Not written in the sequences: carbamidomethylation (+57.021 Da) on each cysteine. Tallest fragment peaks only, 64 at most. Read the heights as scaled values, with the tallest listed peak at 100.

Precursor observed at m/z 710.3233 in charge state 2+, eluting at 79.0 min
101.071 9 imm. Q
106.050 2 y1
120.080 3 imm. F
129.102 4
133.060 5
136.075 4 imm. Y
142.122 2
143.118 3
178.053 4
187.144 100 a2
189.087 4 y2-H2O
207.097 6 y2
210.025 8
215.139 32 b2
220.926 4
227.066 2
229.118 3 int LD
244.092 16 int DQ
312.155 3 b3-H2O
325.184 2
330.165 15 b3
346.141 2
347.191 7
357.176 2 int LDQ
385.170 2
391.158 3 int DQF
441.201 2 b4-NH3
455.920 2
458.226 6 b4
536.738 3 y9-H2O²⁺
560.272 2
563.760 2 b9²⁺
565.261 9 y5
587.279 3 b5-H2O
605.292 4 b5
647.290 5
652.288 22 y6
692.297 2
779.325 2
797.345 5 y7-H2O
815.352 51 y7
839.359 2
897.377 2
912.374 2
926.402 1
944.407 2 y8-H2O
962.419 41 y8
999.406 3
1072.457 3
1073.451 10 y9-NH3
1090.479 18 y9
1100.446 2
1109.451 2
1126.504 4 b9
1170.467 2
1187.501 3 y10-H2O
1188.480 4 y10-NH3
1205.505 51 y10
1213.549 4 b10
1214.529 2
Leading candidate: TLDQFYSRDSTS (99%)
Precursor mass error: +0.5 ppm | Share of listed intensity explained: 85% | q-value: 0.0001 | Order not fixed by the main ion series: T1-L2, R8-D9

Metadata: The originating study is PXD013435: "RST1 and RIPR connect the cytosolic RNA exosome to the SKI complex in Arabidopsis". Source organism: Arabidopsis thaliana. Experimental condition: strain: Col-0; material: flower buds. The digestion used trypsin. Run on Q Exactive.